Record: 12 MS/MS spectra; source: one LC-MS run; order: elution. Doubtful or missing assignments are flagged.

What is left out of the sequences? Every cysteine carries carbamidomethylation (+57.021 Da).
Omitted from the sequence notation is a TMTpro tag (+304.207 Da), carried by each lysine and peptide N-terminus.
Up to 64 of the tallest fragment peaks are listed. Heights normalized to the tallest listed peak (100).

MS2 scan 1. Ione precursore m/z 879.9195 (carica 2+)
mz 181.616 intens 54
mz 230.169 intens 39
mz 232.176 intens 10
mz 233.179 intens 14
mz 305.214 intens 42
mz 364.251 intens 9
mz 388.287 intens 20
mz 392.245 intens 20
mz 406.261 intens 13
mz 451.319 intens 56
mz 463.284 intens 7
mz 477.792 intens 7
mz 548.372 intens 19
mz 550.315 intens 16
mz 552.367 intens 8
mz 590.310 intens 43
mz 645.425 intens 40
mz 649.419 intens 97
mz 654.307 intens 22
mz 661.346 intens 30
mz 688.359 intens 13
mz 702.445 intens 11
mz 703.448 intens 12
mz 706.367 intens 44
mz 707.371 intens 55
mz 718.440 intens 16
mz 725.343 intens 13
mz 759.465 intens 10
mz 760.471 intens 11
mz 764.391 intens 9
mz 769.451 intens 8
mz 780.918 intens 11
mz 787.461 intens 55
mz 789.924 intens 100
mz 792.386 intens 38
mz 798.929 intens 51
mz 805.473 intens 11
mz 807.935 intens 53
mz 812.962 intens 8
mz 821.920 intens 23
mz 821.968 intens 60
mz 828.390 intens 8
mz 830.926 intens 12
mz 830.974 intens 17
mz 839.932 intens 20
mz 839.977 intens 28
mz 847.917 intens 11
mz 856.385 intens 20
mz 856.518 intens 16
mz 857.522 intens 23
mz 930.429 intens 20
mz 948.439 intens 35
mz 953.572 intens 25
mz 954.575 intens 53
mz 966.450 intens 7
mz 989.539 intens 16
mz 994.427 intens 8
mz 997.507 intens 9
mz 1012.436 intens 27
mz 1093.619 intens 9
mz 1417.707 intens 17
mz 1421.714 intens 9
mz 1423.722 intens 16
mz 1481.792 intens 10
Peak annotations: 451.319 y1 | 552.367 y2 | 649.419 y3 | 392.245 b1 | 654.307 b3 | 725.343 b4 | 856.385 b5 | 718.440 y4-H3PO4 | 805.473 y5-H3PO4 | 590.310 b3-CH4SO | 661.346 b4-CH4SO | 792.386 b5-CH4SO | 1012.436 b7-H3PO4 | 364.251 a1 | 828.390 a5 | 830.926 precursor-H3PO4²⁺ | 847.917 precursor-CH4SO²⁺ | 305.214 cleaved tag
Rank 1: SM(ox)DAMSS(ph)PTK - 90%; else SM(ox)DAMS(ph)SPTK - 5%

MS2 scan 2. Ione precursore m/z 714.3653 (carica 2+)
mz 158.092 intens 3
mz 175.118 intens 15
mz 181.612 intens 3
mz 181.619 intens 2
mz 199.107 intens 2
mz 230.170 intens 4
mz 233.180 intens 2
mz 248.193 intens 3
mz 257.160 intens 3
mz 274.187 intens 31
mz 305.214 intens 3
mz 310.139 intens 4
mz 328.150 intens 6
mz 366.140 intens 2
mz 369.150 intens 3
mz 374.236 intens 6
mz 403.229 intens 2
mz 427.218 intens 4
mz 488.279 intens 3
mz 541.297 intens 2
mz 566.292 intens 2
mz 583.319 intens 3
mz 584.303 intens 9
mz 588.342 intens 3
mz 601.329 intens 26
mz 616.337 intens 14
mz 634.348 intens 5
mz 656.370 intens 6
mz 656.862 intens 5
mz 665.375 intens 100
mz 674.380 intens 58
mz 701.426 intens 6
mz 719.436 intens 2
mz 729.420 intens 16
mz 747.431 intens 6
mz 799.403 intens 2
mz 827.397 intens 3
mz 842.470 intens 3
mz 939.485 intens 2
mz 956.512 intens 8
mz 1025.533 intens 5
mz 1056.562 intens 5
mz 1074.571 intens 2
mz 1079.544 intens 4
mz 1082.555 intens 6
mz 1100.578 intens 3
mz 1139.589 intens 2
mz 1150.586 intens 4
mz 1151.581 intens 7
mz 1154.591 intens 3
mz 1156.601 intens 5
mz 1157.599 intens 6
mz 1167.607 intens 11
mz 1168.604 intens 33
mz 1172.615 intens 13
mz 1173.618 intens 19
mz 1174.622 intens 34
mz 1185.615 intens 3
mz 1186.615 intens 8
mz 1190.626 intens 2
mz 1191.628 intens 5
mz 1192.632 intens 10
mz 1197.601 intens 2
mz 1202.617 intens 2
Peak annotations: 175.118 y1 | 274.187 y2 | 403.229 y3 | 601.329 y5 | 842.470 y7 | 956.512 y8 | 827.397 b4 | 158.092 y1-NH3 | 257.160 y2-NH3 | 583.319 y5-H2O | 584.303 y5-NH3 | 939.485 y8-NH3 | 488.279 b2-H3PO4 | 616.337 b3-H3PO4 | 729.420 b4-H3PO4 | 1056.562 b7-H3PO4 | 799.403 a4 | 665.375 precursor-H3PO4²⁺ | 199.107 int PT | 310.139 int PTE-H2O | 328.150 int PTE | 427.218 int PTEV | 305.214 cleaved tag
Rank 1: S(ph)NQIPTEVR - 99%

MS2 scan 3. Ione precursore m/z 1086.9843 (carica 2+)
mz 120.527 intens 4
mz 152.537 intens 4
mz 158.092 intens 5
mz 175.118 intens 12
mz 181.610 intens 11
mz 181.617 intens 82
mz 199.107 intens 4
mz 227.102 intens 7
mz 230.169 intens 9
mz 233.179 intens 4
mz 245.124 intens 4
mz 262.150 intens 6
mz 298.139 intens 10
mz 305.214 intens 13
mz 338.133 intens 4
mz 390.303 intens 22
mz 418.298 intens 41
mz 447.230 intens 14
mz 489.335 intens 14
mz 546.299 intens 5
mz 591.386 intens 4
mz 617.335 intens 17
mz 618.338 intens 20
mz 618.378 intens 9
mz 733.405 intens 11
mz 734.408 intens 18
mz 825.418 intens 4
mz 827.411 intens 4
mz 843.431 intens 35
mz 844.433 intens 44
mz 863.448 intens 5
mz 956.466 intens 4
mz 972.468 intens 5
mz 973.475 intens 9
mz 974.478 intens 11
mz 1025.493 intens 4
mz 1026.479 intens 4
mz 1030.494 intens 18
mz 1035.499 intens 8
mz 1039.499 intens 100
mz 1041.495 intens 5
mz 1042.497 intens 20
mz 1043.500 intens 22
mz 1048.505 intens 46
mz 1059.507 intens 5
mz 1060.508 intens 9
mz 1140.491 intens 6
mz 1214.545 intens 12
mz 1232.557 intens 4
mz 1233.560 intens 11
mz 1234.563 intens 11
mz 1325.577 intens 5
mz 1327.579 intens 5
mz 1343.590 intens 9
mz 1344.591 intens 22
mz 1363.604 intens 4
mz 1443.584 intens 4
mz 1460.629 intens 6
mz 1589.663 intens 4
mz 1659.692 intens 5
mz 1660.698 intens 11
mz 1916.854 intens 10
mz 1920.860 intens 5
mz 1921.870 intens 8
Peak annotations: 175.118 y1 | 262.150 y2 | 447.230 y4 | 546.299 y5 | 617.335 y6 | 843.431 y8 | 972.468 y9 | 418.298 b1 | 489.335 b2 | 618.378 b3 | 733.405 b4 | 158.092 y1-NH3 | 245.124 y2-NH3 | 825.418 y8-H2O | 1041.495 y10-H3PO4 | 844.433 b5-H2O | 1232.557 b9-H3PO4 | 390.303 a1 | 298.139 int PEA | 305.214 cleaved tag
Rank 1: LAEDEGDS(ph)EPEAVGQSR - 99%

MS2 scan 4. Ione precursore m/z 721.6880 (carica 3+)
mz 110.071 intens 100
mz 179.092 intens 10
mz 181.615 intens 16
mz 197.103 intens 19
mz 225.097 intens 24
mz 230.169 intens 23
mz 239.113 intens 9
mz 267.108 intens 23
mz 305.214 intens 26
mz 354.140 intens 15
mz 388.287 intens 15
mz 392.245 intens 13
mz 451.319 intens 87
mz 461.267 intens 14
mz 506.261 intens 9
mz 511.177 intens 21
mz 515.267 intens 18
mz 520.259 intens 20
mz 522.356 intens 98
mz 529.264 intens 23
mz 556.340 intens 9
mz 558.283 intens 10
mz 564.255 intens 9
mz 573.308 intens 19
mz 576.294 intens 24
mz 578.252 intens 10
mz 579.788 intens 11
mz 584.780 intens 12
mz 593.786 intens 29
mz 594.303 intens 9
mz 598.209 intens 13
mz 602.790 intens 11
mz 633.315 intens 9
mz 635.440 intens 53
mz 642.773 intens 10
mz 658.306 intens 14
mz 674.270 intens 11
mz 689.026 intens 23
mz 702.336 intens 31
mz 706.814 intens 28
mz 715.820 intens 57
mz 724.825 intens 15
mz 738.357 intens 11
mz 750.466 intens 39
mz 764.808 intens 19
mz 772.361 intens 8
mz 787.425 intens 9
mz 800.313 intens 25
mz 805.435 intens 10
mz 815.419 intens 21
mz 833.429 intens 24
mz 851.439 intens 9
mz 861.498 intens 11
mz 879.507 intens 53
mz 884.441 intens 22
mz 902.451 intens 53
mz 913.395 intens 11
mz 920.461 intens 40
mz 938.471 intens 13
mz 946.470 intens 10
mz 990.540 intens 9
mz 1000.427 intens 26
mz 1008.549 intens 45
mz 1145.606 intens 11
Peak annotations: 451.319 y1 | 522.356 y2 | 635.440 y3 | 750.466 y4 | 879.507 y5 | 1008.549 y6 | 1145.606 y7 | 573.308 y7²⁺ | 392.245 b1 | 674.270 b3 | 578.252 b8²⁺ | 642.773 b9²⁺ | 764.808 b11²⁺ | 861.498 y5-H2O | 990.540 y6-H2O | 461.267 b2-H3PO4 | 576.294 b3-H3PO4 | 633.315 b4-H3PO4 | 800.313 b5-H2O | 833.429 b6-H3PO4 | 913.395 b6-H2O | 920.461 b7-H3PO4 | 1000.427 b7-H2O | 529.264 b8-H3PO4²⁺ | 593.786 b9-H3PO4²⁺ | 658.306 b10-H3PO4²⁺ | 715.820 b11-H3PO4²⁺ | 772.361 b12-H3PO4²⁺ | 689.026 precursor-H3PO4³⁺ | 197.103 int SH-CO | 225.097 int SH | 239.113 int HE-CO | 267.108 int HE | 354.140 int SHE | 511.177 int HEED | 110.071 H immonium | 305.214 cleaved tag
Rank 1: SS(ph)DGSLSHEEDLAK - 85%; else S(ph)SDGSLSHEEDLAK - 15%

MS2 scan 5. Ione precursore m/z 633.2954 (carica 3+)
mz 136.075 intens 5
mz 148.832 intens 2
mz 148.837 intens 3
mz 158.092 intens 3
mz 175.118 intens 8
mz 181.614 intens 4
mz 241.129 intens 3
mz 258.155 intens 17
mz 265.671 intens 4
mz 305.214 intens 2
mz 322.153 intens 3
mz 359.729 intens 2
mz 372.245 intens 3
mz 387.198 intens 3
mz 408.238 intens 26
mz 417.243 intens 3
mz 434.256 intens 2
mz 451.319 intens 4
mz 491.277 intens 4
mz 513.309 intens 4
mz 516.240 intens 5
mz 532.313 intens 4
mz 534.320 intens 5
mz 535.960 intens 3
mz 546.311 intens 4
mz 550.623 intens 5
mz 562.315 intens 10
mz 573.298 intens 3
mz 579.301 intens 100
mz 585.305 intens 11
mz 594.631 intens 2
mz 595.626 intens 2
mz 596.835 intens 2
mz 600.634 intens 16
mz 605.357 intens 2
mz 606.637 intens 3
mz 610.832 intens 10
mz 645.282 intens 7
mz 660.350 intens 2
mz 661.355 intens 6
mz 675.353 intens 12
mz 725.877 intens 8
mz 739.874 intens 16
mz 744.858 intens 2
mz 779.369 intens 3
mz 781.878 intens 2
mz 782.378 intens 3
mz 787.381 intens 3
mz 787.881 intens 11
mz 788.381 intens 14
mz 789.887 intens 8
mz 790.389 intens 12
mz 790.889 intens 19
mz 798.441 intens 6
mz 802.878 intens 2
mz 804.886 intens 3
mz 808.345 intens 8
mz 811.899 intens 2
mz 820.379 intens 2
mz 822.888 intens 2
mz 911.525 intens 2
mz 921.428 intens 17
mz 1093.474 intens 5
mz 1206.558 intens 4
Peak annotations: 175.118 y1 | 322.153 y2 | 158.092 y1-NH3 | 258.155 y2-CH4SO | 387.198 y3-CH4SO | 516.240 y4-CH4SO | 645.282 y5-CH4SO | 808.345 y6-CH4SO | 921.428 y7-CH4SO | 1093.474 y9-CH4SO | 1206.558 y10-CH4SO | 265.671 b2-H3PO4²⁺ | 408.238 b5-H3PO4²⁺ | 546.311 b7-H3PO4²⁺ | 610.832 b8-H3PO4²⁺ | 675.353 b9-H3PO4²⁺ | 739.874 b10-H3PO4²⁺ | 600.634 precursor-H3PO4³⁺ | 136.075 Y immonium | 305.214 cleaved tag
Rank 1: S(ph)RLGDLYEEEM(ox)R - 98%

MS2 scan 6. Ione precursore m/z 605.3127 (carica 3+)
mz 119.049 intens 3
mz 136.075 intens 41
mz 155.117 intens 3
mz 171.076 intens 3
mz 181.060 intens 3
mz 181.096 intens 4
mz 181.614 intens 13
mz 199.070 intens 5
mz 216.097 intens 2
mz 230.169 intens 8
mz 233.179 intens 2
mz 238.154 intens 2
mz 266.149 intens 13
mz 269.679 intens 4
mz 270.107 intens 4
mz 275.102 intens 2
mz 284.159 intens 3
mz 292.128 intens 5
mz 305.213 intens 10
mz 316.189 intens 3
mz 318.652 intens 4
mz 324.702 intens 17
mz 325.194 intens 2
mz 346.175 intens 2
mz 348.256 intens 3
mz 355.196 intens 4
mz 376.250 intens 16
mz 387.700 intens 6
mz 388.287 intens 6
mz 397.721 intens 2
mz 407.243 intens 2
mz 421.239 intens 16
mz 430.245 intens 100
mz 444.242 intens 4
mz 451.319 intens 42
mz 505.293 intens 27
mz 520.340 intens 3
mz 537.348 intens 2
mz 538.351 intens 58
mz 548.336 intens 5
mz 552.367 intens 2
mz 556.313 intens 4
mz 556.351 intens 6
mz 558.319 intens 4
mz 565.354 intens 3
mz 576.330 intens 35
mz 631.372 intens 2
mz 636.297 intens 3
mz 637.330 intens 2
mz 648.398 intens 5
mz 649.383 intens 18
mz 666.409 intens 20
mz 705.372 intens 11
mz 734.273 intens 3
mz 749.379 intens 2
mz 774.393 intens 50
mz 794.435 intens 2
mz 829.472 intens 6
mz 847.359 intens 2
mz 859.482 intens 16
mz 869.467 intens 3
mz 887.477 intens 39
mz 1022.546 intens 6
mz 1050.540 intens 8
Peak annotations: 451.319 y1 | 538.351 y2 | 269.679 y2²⁺ | 666.409 y3 | 829.472 y4 | 376.250 b1 | 505.293 b2 | 576.330 b3 | 705.372 b4 | 520.340 y2-H2O | 648.398 y3-H2O | 649.383 y3-NH3 | 324.702 y3-H2O²⁺ | 325.194 y3-NH3²⁺ | 558.319 b3-H2O | 774.393 b5-H3PO4 | 887.477 b6-H3PO4 | 1050.540 b7-H3PO4 | 348.256 a1 | 548.336 a3 | 216.097 int QS | 292.128 int YQ | 136.075 Y immonium | 305.213 cleaved tag
Rank 1: AEAES(ph)LYQSK - 99%

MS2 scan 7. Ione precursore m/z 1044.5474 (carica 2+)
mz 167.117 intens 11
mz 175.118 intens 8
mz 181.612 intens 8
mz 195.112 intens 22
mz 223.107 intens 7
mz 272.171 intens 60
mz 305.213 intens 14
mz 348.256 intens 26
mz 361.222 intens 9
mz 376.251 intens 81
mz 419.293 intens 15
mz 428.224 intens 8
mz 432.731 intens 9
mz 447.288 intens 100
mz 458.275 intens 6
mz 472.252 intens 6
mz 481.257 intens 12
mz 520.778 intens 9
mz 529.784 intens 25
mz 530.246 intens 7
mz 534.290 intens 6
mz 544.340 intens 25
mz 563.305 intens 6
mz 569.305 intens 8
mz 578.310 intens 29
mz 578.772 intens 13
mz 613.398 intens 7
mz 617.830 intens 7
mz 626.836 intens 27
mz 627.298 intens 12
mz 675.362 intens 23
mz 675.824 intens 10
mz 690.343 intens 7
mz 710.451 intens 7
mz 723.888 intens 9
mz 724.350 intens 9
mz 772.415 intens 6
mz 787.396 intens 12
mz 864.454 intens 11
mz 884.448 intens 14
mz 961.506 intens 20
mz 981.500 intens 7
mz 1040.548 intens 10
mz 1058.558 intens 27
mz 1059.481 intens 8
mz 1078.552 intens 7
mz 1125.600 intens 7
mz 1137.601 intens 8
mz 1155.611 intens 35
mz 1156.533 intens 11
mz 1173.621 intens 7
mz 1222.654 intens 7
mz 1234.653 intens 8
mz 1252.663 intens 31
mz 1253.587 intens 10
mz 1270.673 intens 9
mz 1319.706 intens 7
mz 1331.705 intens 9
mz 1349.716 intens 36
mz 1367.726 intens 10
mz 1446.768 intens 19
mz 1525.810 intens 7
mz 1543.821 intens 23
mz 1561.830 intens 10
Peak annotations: 175.118 y1 | 272.171 y2 | 1059.481 y9 | 530.246 y9²⁺ | 1156.533 y10 | 578.772 y10²⁺ | 1253.587 y11 | 627.298 y11²⁺ | 675.824 y12²⁺ | 724.350 y13²⁺ | 376.251 b1 | 447.288 b2 | 544.340 b3 | 428.224 y4-H3PO4 | 864.454 y8-H3PO4 | 432.731 y8-H3PO4²⁺ | 961.506 y9-H3PO4 | 481.257 y9-H3PO4²⁺ | 1058.558 y10-H3PO4 | 529.784 y10-H3PO4²⁺ | 1155.611 y11-H3PO4 | 578.310 y11-H3PO4²⁺ | 1252.663 y12-H3PO4 | 626.836 y12-H3PO4²⁺ | 1349.716 y13-H3PO4 | 675.362 y13-H3PO4²⁺ | 1446.768 y14-H3PO4 | 723.888 y14-H3PO4²⁺ | 1543.821 y15-H3PO4 | 772.415 y15-H3PO4²⁺ | 348.256 a1 | 419.293 a2 | 167.117 int PP-CO | 195.112 int PP | 534.290 int PPPLE | 305.213 cleaved tag
Rank 1: AAPPPPPPPPPLESS(ph)PR - 90%; else AAPPPPPPPPPLES(ph)SPR - 10%

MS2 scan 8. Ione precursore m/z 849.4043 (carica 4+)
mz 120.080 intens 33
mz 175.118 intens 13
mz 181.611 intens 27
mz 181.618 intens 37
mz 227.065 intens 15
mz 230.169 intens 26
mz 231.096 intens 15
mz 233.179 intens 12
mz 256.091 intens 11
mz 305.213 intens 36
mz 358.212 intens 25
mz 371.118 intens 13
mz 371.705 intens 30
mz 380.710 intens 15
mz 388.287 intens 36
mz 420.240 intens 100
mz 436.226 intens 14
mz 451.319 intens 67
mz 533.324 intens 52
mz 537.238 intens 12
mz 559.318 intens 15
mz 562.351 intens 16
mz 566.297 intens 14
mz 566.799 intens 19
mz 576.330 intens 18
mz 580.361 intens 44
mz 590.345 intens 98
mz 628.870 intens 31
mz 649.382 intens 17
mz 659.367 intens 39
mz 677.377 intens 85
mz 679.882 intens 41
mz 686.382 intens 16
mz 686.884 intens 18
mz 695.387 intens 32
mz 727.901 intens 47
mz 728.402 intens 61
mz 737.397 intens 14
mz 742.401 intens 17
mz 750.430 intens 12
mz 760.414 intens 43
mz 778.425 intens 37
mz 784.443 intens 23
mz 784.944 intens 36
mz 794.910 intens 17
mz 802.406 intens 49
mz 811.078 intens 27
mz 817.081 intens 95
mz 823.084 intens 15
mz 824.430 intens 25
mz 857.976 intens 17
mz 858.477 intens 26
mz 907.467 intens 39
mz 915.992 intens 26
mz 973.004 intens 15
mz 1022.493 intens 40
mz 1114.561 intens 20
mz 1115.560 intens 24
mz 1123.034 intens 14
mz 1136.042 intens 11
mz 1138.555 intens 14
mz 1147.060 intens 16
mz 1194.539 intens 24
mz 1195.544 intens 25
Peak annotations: 451.319 y1 | 580.361 y2 | 695.387 y3 | 824.430 y4 | 628.870 y5²⁺ | 686.382 y6²⁺ | 420.240 b1 | 533.324 b2 | 590.345 b3 | 677.377 b4 | 778.425 b5 | 907.467 b6 | 1022.493 b7 | 1194.539 b9 | 727.901 y7-H3PO4²⁺ | 784.443 y8-H3PO4²⁺ | 857.976 y9-H3PO4²⁺ | 973.004 y11-H3PO4²⁺ | 659.367 b4-H2O | 760.414 b5-H2O | 562.351 a3 | 649.382 a4 | 750.430 a5 | 231.096 int TE | 120.080 F immonium | 305.213 cleaved tag | 686.884 y6²⁺ 13C | 728.402 y7-H3PO4²⁺ 13C | 784.944 y8-H3PO4²⁺ 13C | 858.477 y9-H3PO4²⁺ 13C | 1195.544 b9 13C
Rank 1: DLGSTEDGDGTDDFLT(ph)DKEDEK - 99%

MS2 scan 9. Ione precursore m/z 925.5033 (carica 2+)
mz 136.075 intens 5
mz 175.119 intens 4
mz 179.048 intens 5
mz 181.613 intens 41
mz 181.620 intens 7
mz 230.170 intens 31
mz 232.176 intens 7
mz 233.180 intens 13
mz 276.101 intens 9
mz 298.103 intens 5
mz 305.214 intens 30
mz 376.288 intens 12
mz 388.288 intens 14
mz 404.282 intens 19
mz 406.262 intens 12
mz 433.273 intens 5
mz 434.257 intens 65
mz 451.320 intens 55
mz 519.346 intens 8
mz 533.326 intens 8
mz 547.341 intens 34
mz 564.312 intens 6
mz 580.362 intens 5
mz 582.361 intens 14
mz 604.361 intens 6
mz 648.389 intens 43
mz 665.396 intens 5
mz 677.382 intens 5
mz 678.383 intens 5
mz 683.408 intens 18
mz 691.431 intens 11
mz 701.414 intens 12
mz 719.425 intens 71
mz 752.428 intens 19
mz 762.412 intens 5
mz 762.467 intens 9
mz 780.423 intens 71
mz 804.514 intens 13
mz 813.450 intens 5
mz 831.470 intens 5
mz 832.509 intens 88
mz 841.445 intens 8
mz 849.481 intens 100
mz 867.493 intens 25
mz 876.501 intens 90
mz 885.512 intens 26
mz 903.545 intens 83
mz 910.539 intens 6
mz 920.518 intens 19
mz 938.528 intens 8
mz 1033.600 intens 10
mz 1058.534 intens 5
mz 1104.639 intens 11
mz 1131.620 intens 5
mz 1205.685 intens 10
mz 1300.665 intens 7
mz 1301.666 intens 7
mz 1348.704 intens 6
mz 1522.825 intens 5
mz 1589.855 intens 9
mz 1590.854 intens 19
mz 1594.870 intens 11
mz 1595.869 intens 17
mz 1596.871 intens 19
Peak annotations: 451.320 y1 | 582.361 y2 | 683.408 y3 | 434.257 b1 | 547.341 b2 | 648.389 b3 | 719.425 b4 | 832.509 b5 | 903.545 b6 | 665.396 y3-H2O | 752.428 y4-H3PO4 | 849.481 y5-H3PO4 | 920.518 y6-H3PO4 | 1033.600 y7-H3PO4 | 1104.639 y8-H3PO4 | 1205.685 y9-H3PO4 | 701.414 b4-H2O | 406.262 a1 | 519.346 a2 | 691.431 a4 | 804.514 a5 | 305.214 cleaved tag
Rank 1: EITALAPS(ph)TMK - 98%

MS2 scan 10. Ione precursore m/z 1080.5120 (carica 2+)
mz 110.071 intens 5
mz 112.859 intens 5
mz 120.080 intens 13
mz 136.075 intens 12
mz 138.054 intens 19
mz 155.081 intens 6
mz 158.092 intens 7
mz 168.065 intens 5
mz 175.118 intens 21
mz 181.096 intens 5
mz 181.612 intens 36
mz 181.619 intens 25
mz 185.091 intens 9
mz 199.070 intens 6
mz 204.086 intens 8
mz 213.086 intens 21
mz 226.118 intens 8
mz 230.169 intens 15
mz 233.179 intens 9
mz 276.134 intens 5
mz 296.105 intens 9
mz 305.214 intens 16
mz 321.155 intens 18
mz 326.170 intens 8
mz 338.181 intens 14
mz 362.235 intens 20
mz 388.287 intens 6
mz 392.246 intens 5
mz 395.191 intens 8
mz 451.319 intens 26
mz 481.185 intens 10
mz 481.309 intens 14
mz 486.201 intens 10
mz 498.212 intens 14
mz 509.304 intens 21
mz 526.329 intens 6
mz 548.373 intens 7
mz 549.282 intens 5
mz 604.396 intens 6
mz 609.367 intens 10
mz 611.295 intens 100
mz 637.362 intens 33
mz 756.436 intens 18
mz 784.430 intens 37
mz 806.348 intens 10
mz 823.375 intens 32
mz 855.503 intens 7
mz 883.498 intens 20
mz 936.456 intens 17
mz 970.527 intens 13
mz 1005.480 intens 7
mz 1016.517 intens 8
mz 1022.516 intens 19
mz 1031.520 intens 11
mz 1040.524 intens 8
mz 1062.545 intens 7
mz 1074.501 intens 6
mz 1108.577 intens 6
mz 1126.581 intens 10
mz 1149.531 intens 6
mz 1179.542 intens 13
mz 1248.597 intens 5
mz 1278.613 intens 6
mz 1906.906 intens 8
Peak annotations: 175.118 y1 | 338.181 y2 | 498.212 y3 | 611.295 y4 | 823.375 y6 | 936.456 y7 | 362.235 b1 | 509.304 b2 | 637.362 b3 | 784.430 b4 | 883.498 b5 | 970.527 b6 | 158.092 y1-NH3 | 321.155 y2-NH3 | 481.185 y3-NH3 | 806.348 y6-NH3 | 1005.480 y8-H3PO4 | 1179.542 y10-H3PO4 | 1278.613 y11-H3PO4 | 1126.581 b8-H3PO4 | 481.309 a2 | 609.367 a3 | 756.436 a4 | 855.503 a5 | 1031.520 precursor-H3PO4²⁺ | 185.091 int PD-CO | 213.086 int PD | 276.134 int FQ | 326.170 int LPD | 486.201 int PDIC | 120.080 F immonium | 136.075 Y immonium | 305.214 cleaved tag
Rank 1: GFQFVSSS(ph)LPDICYR - 95%

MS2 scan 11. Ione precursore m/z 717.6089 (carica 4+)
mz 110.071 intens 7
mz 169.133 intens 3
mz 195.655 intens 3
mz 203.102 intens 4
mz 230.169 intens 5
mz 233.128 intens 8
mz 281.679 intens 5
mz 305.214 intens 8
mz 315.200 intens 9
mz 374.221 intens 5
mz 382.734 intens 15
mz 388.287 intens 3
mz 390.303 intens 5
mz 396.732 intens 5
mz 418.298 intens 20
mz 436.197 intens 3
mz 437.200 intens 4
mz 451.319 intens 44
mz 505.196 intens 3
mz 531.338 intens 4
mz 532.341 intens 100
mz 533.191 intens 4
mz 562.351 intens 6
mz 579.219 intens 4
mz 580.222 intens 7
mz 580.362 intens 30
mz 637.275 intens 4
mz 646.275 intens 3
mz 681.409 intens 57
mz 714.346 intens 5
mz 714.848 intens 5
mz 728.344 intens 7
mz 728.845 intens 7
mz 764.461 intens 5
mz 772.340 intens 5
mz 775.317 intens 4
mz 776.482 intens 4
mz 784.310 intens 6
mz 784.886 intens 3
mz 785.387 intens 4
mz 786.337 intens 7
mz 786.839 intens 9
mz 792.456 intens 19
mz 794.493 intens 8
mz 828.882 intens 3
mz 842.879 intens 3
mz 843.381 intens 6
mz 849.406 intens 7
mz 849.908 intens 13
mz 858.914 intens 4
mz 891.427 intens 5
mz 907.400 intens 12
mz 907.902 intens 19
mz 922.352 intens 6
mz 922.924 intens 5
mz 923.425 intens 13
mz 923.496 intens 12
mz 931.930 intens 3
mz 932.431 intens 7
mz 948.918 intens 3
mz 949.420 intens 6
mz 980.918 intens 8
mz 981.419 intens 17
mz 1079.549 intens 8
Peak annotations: 451.319 y1 | 580.362 y2 | 681.409 y3 | 794.493 y4 | 418.298 b1 | 532.341 b2 | 792.456 b4 | 923.496 b5 | 786.337 b10²⁺ | 842.879 b11²⁺ | 907.400 b12²⁺ | 980.918 b13²⁺ | 562.351 y2-H2O | 281.679 y2-H2O²⁺ | 776.482 y4-H2O | 1079.549 b7-H3PO4 | 931.930 b13-H3PO4²⁺ | 390.303 a1 | 764.461 a4 | 637.275 int PCHIE | 784.310 int PCHIEM(ox) | 110.071 H immonium | 305.214 cleaved tag | 786.839 b10²⁺ 13C | 843.381 b11²⁺ 13C | 907.902 b12²⁺ 13C | 932.431 b13-H3PO4²⁺ 13C | 981.419 b13²⁺ 13C
Rank 1: INPYMSS(ph)PCHIEM(ox)ILTEK - 85%; else INPYMS(ph)SPCHIEM(ox)ILTEK - 15%

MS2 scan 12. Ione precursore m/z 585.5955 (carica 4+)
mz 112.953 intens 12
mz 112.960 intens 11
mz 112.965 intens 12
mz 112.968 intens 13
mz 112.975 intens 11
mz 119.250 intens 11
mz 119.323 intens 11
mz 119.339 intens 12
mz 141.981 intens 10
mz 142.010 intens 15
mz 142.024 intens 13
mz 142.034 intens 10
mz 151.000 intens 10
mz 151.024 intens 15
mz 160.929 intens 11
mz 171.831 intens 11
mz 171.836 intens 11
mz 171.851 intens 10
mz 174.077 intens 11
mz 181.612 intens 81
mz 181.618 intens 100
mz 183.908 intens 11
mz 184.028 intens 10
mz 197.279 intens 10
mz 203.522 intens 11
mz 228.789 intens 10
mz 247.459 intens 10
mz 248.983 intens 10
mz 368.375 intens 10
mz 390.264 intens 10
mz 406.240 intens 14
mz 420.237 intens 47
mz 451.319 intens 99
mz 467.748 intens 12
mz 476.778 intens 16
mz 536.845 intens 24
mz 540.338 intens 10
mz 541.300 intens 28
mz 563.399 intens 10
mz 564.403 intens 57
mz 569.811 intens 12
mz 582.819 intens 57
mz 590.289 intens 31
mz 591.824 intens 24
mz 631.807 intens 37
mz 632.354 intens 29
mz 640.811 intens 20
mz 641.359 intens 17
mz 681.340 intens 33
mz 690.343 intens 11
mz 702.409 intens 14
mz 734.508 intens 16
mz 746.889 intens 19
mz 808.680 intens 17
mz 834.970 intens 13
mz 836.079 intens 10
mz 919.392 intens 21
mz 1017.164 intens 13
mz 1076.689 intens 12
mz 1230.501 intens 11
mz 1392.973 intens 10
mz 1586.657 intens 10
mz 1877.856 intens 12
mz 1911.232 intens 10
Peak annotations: 451.319 y1 | 564.403 y2 | 734.508 y4 | 590.289 b8²⁺ | 640.811 b9²⁺ | 690.343 b10²⁺ | 746.889 b11²⁺ | 702.409 b5-H3PO4 | 420.237 b6-H3PO4²⁺ | 476.778 b7-H3PO4²⁺ | 541.300 b8-H3PO4²⁺ | 591.824 b9-H3PO4²⁺ | 631.807 b9-H2O²⁺ | 641.359 b10-H3PO4²⁺ | 681.340 b10-H2O²⁺
Rank 1: SALS(ph)GHLETVILGLLK - 65%; else S(ph)ALSGHLETVILGLLK - 35%

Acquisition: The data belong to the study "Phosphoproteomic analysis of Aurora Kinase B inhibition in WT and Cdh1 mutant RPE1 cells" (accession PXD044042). The sample under study is from Homo sapiens. Conditions of this sample: strain: RPE1; material: cells; tmt mix: wild type and Cdh1 mutant, barasertib and untreated. Proteins were subjected to digestion with trypsin. Recorded with HCD fragmentation (instrument: Orbitrap Eclipse).